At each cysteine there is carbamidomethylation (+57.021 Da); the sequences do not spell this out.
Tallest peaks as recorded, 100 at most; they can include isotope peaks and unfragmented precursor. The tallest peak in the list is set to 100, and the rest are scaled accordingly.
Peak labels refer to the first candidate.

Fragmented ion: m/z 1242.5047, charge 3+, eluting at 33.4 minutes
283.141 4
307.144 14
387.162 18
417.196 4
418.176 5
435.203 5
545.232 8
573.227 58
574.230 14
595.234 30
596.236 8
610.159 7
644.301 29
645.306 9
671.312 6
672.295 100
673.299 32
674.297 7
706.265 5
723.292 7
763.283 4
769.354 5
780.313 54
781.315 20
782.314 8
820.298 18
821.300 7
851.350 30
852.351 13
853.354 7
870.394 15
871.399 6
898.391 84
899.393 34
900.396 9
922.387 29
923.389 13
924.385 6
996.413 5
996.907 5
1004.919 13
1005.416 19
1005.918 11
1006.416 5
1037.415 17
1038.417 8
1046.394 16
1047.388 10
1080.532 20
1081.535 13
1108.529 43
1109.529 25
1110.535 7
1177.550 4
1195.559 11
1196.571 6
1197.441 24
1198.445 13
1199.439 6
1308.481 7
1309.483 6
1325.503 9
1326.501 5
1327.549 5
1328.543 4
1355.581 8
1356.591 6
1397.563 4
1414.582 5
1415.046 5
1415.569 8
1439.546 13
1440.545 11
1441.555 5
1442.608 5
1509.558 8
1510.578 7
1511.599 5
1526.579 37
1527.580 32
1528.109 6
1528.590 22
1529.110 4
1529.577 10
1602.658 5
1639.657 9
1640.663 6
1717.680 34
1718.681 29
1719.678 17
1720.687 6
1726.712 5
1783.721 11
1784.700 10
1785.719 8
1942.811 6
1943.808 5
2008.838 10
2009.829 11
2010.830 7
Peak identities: 307.144 = y2, 435.203 = y3, 595.234 = y4, 723.292 = y5, 780.313 = y6, 851.350 = y7, 922.387 = y8, 1037.415 = y9, 1197.441 = y10, 1325.503 = y11, 1439.546 = y12, 1526.579 = y13, 1639.657 = y14, 1783.721 = y16, 2008.838 = y18, 1004.919 = y18 2+, 387.162 = b3, 573.227 = b5, 672.295 = b6, 769.354 = b7, 898.391 = b8, 1108.529 = b10, 1195.559 = b11, 1355.581 = b12, 1602.658 = b14, 1717.680 = b15, 418.176 = y3-NH3, 706.265 = y5-NH3, 763.283 = y6-NH3, 1308.481 = y11-NH3, 1509.558 = y13-NH3, 996.413 = y18-NH3 2+, 1177.550 = b11-H2O, 545.232 = a5, 644.301 = a6, 870.394 = a8, 1080.532 = a10, 283.141 = internal-PQG, 574.230 = b5 M+1, 596.236 = y4 M+1, 645.306 = a6 M+1, 673.299 = b6 M+1, 674.297 = b6 M+2, 781.315 = y6 M+1, 782.314 = y6 M+2, 852.351 = y7 M+1, 853.354 = y7 M+2, 871.399 = a8 M+1, 899.393 = b8 M+1, 900.396 = b8 M+2, 923.389 = y8 M+1, 924.385 = y8 M+2, 996.907 = y18-NH3 2+ M+1, 1005.416 = y18 2+ M+1, 1005.918 = y18 2+ M+2, 1006.416 = y18 2+ M+3, 1038.417 = y9 M+1, 1081.535 = a10 M+1, 1109.529 = b10 M+1, 1110.535 = b10 M+2, 1196.571 = b11 M+1, 1198.445 = y10 M+1, 1199.439 = y10 M+2, 1309.483 = y11-NH3 M+1, 1326.501 = y11 M+1, 1356.591 = b12 M+1, 1440.545 = y12 M+1, 1441.555 = y12 M+2, 1527.580 = y13 M+1, 1528.590 = y13 M+2, 1640.663 = y14 M+1, 1718.681 = b15 M+1, 1719.678 = b15 M+2, 1720.687 = b15 M+3, 2009.829 = y18 M+1, 2010.830 = y18 M+2
Call: RDDGQ(+0.98)VPEPISCSCDPQGSISNQCDAAGQCQCK (near certain)
Elemental formula: C143H229N47O60S5
Calculated monoisotopic mass: 3724.4916 Da
Intensity explained: 88%
Bond coverage: 24 of 32
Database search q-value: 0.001
Neutral mass: 3724.492 Da
Residues whose order the peaks leave open: R1-D3, G4-Q5, P9-I10, S13-C14, P16-Q17, G18-S19, C32-K33

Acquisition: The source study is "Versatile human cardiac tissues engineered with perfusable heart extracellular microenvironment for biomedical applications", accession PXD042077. organism=Sus scrofa domesticus. Conditions of this sample: material: decellularized heart extracellular matrix hydrogel. The digestion used trypsin. Peptides were fragmented with HCD and the spectra were recorded on Q Exactive HF.